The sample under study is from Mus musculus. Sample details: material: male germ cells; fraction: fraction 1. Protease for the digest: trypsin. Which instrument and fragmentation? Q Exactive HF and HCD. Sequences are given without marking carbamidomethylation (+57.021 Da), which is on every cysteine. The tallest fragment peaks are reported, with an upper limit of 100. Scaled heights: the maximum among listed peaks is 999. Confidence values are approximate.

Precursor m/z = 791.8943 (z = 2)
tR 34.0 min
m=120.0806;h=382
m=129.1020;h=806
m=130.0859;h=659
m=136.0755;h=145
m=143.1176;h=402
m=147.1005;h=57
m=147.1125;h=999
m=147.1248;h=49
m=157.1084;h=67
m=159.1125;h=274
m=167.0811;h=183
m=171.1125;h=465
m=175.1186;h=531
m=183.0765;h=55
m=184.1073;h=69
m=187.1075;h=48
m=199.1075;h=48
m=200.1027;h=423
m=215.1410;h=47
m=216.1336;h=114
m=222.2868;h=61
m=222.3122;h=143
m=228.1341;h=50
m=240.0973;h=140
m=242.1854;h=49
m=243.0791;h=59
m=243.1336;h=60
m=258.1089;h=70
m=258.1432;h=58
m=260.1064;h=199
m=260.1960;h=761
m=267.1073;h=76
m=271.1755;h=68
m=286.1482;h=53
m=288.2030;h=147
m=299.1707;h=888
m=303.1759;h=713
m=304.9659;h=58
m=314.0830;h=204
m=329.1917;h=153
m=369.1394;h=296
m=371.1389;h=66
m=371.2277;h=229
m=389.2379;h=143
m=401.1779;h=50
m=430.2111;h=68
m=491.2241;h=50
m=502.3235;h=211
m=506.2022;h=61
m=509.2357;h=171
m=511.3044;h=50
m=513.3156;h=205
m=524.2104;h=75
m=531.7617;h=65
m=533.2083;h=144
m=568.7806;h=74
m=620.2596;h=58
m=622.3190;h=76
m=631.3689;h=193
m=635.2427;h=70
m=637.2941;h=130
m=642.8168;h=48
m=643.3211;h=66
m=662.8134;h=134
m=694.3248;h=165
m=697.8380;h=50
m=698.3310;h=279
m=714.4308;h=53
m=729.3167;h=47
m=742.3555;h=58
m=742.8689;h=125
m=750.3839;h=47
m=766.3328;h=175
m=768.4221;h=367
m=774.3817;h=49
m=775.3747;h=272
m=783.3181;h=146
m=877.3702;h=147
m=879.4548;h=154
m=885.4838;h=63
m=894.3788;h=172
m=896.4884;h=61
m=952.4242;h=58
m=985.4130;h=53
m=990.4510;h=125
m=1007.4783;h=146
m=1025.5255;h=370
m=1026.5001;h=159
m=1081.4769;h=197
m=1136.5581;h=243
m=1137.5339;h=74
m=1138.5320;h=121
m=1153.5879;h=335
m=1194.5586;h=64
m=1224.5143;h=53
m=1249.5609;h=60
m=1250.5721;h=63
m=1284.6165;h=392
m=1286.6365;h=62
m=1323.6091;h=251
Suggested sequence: VAQMQEQHELEIK, 0.99
Modified residues: none
Precursor mass error: -5.1 ppm
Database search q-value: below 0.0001
Stretches of unproven order: none
Peak assignments: 129.10 y1-H2O+ | 130.09 y1-NH3+ | 143.12 a2+ | 147.11 y1+ | 171.11 b2+ | 200.10 internal AQ | 240.10 internal QE-H2O | 242.19 y2-H2O+ | 243.13 internal EL | 258.11 internal QE | 260.11 internal QM | 260.20 y2+ | 267.11 internal HE | 271.18 a3+ | 299.17 b3+ | 371.23 y3-H2O+ | 389.24 y3+ | 430.21 b4+ | 502.32 y4+ | 509.24 internal HELE | 524.21 internal EQHE | 568.78 y9-NH3++ | 631.37 y5+ | 642.82 y10++ | 643.32 y10++ 13C | 697.84 y11-H2O++ | 698.33 y11-NH3++ | 742.36 y12++ | 768.42 y6+ | 879.45 y7-NH3+ | 896.49 y7+ | 952.42 b8+ | 1025.53 y8+ | 1081.48 b9+ | 1136.56 y9-NH3+ | 1153.59 y9+ | 1194.56 b10+ | 1284.62 y10+ | 1323.61 b11+